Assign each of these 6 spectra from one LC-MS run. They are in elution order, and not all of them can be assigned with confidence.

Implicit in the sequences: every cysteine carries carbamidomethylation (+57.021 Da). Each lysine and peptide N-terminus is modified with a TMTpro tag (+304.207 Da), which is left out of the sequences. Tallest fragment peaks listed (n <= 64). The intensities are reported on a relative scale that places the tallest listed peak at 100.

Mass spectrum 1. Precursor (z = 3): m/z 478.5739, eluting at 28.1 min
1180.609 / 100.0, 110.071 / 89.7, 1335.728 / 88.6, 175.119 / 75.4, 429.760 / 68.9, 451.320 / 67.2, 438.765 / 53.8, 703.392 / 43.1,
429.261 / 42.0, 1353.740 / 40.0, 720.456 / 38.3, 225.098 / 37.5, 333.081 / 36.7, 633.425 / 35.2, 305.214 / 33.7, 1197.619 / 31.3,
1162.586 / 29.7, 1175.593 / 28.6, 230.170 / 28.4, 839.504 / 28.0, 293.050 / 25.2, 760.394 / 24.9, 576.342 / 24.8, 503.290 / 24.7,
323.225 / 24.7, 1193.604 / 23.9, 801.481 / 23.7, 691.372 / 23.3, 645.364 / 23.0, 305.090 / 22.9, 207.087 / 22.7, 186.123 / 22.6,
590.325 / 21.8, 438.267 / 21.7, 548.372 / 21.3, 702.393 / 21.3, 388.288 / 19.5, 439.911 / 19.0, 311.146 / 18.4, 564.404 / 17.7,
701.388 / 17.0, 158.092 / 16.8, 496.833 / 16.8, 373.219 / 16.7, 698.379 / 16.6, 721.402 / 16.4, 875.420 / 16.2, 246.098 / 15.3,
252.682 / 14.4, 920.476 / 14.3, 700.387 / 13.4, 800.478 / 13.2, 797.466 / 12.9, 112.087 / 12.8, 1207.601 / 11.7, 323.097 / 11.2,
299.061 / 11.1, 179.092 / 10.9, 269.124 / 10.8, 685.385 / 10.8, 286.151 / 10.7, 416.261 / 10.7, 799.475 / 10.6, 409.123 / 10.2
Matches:
1. RDS(+79.97)TSSLQR | 0.95
Mass error: +0.2 ppm | Cleavages seen: 6 of 8
Ions assigned:
112.087	immonium R-NH3
158.092	y1-NH3
175.119	y1
286.151	y2-NH3
305.214	intact tag
416.261	y3
503.290	y4
576.342	b2
590.325	y5
645.364	b3-H3PO4
691.372	y6
760.394	y7-H3PO4
875.420	y8-H3PO4
920.476	b6-H3PO4

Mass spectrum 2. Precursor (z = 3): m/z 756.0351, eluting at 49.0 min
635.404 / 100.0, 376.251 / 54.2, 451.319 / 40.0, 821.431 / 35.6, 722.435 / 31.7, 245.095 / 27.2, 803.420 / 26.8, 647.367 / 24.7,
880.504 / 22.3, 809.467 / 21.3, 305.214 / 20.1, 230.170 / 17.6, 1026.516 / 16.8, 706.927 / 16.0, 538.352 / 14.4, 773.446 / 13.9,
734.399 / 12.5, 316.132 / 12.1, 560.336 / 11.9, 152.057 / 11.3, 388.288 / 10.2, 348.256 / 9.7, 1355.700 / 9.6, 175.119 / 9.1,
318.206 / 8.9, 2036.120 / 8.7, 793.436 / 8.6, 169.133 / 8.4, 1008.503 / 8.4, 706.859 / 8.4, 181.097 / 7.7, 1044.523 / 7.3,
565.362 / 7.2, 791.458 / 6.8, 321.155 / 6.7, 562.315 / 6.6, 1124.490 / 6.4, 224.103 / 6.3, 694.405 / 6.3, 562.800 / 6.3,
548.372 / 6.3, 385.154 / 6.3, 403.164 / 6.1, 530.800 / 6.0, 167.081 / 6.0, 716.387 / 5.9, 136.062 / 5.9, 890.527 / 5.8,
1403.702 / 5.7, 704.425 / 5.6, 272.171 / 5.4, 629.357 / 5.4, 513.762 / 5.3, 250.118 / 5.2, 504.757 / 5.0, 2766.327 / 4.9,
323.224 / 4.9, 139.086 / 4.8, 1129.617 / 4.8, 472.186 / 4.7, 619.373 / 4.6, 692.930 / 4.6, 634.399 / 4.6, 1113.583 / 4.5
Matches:
1. APSSSSPGS(+79.97)PM(+15.99)ASSPSK | 0.95
Mass error: -0.5 ppm | Cleavages seen: 12 of 16
Ions assigned:
245.095	int PM(+15.99)
305.214	intact tag
316.132	int PM(+15.99)A
318.206	y3 2+
348.256	a1
376.251	b1
403.164	int PM(+15.99)AS
451.319	y1
530.800	y8-CH4SO 2+
538.352	y2
560.336	b3
562.800	y8 2+
619.373	a4
629.357	b4-H2O
635.404	y3
647.367	b4
704.425	y4-H2O
716.387	b5-H2O
722.435	y4
734.399	b5
791.458	y5-H2O
793.436	a6
803.420	b6-H2O
809.467	y5
821.431	b6
880.504	y6
1044.523	b9-H3PO4
1124.490	b9-H2O

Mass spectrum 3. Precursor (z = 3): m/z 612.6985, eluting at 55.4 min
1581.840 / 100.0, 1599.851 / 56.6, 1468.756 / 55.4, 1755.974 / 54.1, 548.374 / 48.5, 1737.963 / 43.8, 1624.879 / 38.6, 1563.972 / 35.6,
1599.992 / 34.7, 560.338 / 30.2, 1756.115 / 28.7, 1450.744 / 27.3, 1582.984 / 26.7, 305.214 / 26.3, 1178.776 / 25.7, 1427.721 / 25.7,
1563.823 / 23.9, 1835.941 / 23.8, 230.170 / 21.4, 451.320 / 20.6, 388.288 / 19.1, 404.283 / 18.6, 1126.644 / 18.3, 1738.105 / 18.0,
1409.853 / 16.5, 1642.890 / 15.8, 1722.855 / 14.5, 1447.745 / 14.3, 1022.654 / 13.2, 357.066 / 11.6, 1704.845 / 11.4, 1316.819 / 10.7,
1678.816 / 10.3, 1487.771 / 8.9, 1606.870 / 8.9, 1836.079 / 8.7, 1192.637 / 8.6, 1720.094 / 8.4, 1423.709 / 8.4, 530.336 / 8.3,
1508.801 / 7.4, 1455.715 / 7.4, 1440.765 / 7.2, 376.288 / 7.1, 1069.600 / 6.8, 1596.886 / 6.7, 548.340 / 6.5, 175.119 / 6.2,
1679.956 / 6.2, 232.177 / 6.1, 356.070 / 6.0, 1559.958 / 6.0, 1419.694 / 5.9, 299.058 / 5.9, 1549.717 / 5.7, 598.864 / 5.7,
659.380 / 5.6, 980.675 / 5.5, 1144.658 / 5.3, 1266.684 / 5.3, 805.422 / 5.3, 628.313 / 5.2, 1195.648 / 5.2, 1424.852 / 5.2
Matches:
1. VSS(+79.97)PTKPK | 0.75
2. VS(+79.97)SPTKPK | 0.15
The site of the modification is ambiguous.
Ions assigned for the leading candidate:
305.214	intact tag
376.288	a1
404.283	b1
451.320	y1
548.374	y2
560.338	b3-H3PO4
980.675	y3
1178.776	y5
1836.079	parent

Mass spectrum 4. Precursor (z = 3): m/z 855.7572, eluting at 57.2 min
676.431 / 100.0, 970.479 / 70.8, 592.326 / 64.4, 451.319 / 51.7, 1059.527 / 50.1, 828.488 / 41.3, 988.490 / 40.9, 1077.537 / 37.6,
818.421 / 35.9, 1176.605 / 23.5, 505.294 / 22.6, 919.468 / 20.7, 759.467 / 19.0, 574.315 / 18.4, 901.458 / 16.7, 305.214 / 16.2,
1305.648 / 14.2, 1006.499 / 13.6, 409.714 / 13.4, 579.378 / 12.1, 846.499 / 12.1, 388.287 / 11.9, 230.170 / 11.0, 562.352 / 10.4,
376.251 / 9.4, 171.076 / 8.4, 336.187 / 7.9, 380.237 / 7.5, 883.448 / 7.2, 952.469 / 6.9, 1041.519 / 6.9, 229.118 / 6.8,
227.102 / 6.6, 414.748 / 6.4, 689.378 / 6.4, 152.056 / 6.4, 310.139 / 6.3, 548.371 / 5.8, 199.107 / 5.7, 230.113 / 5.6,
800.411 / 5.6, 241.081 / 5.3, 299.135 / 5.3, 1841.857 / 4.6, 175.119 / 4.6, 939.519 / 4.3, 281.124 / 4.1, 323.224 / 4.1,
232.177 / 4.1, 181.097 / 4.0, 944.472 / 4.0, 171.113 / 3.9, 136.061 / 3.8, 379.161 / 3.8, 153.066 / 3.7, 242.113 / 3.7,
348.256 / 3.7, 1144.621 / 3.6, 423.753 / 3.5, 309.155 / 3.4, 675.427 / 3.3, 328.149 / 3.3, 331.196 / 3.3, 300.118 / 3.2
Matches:
1. AESPETSAVESTQST(+79.97)PQK | 0.99
Mass error: -0.2 ppm | Cleavages seen: 14 of 17
Ions assigned:
171.113	int AV
199.107	int PE-CO
227.102	int PE
229.118	int VE
230.113	int TQ
305.214	intact tag
310.139	int PET-H2O
328.149	int PET
348.256	a1
376.251	b1
380.237	y4-H3PO4 2+
423.753	y5-H3PO4 2+
451.319	y1
505.294	b2
562.352	y2-NH3
574.315	b3-H2O
579.378	y2
592.326	b3
676.431	y3
689.378	b4
759.467	y4-H3PO4
800.411	b5-H2O
818.421	b5
846.499	y5-H3PO4
901.458	b6-H2O
919.468	b6
944.472	y5
988.490	b7-H2O
1006.499	b7
1059.527	b8-H2O
1077.537	b8
1176.605	b9
1305.648	b10

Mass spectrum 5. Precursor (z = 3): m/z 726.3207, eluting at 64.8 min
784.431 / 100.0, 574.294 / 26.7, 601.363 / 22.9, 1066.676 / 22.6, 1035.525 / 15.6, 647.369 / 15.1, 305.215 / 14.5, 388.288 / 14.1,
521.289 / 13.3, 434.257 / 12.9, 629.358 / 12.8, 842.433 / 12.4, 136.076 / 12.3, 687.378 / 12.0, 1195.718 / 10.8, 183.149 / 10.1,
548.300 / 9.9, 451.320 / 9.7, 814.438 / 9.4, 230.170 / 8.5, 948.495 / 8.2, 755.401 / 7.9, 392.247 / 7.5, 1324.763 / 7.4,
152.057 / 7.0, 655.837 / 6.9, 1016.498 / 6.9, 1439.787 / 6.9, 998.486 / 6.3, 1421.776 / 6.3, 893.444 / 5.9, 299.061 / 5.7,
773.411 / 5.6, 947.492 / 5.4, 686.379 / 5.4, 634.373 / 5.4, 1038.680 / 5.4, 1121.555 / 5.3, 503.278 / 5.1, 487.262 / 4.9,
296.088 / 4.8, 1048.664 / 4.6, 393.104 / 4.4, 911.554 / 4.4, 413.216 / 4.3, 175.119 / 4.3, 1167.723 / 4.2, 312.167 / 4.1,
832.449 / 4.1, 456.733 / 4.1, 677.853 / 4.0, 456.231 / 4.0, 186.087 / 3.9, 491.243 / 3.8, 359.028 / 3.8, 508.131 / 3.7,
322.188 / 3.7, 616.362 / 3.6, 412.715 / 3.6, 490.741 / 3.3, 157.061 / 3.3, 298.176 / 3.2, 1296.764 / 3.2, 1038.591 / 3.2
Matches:
1. SSS(+79.97)VGS(+79.97)SSSYPISSAGPR | 0.25
2. SSS(+79.97)VGSS(+79.97)SSYPISSAGPR | 0.20
3. SS(+79.97)SVGS(+79.97)SSSYPISSAGPR | 0.15
4. SS(+79.97)SVGSS(+79.97)SSYPISSAGPR | 0.15
The site of the modification is ambiguous.
Ions assigned for the leading candidate:
136.076	immonium Y
175.119	y1
298.176	int PIS
305.215	intact tag
312.167	y3-NH3
392.247	b1
487.262	y5
548.300	b3-H3PO4
574.294	y6
647.369	b4-H3PO4
687.378	y7
784.431	y8
947.492	y9
1121.555	y11

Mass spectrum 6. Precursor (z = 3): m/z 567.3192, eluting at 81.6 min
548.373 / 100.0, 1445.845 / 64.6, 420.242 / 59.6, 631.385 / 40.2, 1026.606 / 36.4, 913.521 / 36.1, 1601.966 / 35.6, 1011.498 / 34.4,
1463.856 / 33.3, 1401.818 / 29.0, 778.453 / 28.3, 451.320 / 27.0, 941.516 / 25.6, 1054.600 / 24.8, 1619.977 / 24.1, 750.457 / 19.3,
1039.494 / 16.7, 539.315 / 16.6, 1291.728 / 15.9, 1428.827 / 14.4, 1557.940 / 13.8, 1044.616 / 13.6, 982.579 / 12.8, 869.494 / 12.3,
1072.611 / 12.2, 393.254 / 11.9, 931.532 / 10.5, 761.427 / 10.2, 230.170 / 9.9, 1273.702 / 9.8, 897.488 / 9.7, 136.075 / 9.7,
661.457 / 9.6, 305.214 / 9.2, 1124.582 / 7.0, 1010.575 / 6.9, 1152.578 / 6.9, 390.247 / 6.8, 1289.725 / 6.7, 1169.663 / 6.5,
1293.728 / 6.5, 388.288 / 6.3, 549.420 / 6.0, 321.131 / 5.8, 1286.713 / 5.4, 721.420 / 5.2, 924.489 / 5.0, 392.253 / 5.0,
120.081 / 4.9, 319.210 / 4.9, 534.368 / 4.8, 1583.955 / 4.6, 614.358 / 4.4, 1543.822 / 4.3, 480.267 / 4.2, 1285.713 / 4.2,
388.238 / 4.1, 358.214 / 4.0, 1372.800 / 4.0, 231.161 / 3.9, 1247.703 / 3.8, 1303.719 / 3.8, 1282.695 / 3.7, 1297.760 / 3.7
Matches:
1. RTS(+79.97)FYLPK | 0.75
2. RT(+79.97)SFYLPK | 0.25
The site of the modification is ambiguous.
Ions assigned for the leading candidate:
120.081	immonium F
136.075	immonium Y
231.161	b1 2+
305.214	intact tag
451.320	y1
534.368	a2
548.373	y2
631.385	b3-H3PO4
661.457	y3
778.453	b4-H3PO4
941.516	b5-H3PO4
1011.498	a5
1039.494	b5
1054.600	b6-H3PO4
1124.582	a6
1152.578	b6

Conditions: The sample analysed here came from Mus musculus. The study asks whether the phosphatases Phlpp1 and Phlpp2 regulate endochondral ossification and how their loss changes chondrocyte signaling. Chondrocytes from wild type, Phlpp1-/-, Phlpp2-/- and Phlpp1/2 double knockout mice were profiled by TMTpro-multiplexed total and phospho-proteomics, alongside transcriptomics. Conditions of this sample: material: chondrocytes; extract: phosphopeptide enriched (Fe-NTA); fraction: 09. The protease used was trypsin. Measurements were performed with Orbitrap Fusion Lumos as the instrument.